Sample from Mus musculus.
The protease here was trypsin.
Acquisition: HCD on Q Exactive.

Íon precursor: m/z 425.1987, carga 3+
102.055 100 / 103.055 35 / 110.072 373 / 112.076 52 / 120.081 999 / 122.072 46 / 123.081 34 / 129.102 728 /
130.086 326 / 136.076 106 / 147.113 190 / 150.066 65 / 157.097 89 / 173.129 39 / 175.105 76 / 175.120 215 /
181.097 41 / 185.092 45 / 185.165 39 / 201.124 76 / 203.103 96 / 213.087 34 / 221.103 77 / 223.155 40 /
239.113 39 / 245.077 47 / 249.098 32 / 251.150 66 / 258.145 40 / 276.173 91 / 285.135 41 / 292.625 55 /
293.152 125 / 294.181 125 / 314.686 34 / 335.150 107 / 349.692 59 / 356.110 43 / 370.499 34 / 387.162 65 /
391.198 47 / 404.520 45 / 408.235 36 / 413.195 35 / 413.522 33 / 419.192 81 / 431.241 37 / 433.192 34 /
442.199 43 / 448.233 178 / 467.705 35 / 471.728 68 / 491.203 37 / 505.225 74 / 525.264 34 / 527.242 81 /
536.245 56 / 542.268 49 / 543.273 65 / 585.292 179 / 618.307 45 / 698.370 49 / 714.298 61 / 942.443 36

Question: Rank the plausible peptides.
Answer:
#1 TTEDELHIC(cam)R: 99%

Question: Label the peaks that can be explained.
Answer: 110.072 imm. H; 175.120 y(1); 585.292 y(4); 448.233 y(3); 293.152 y(4)(2+); 335.150 y(2); 102.055 imm. E; 203.103 b(2); 419.192 prec-H2O(3+); 527.242 y(8)-H2O(2+); 175.105 a(2); 471.728 y(7)(2+); 349.692 y(5)(2+); 536.245 y(8)(2+); 698.370 y(5); 185.092 b(2)-H2O; 942.443 y(7)

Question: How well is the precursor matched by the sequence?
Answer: The m/z calculates to 425.1996, so the error is -2.0 ppm.

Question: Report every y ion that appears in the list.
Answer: y1, y2, y3, y4, y5, y7 and y8.

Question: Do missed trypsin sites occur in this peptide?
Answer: No missed cleavages.